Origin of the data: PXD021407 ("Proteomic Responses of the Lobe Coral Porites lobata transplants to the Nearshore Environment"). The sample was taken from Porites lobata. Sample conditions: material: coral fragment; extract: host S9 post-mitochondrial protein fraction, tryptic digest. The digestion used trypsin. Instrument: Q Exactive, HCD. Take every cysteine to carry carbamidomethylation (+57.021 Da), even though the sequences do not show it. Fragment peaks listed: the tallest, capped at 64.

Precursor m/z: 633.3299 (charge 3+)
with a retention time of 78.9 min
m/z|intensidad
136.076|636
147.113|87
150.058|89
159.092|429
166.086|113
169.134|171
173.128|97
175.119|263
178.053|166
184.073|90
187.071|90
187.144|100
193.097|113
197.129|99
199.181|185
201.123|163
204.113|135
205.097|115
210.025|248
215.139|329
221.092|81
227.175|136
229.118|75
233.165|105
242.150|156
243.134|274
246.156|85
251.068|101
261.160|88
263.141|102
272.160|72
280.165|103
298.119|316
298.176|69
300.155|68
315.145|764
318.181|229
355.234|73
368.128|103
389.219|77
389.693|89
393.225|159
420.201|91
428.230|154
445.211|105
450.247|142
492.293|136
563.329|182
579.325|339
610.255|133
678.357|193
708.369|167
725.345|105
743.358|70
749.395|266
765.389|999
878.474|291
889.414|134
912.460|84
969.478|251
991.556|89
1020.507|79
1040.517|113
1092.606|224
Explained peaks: y1 175.119; y2 246.156; y3 393.225; y4 492.293; y5 579.325; y6 708.369; y7 765.389; y8 878.474; y9 991.556; y10 1092.606; b2 243.134; b5 610.255; b9 1020.507; b4-18 445.211; b8-18 889.414; a2 215.139; int(PVT-18) 280.165; int(PVT) 298.176; int(IGE) 300.155; int(VFA) 318.181; int(YGM[Oxidation]) 368.128; imm Y 136.076
Proposed peptide: LEYGM[Oxidation]PVTLIGESVFAR - 0.95
PTMs: oxidation on M5 | Molecular formula: C86H136N20O26S | Bonds covered: 12 of 16 | Protein: 6-phosphogluconate dehydrogenase, decarboxylating (PLOB_00028950, A0ABN8NX24) | Measured neutral mass: 1896.968 Da | Cleavage: one end was not made by the enzyme | Residues whose order the peaks leave open: L1-E2, Y3-M5, P6-V7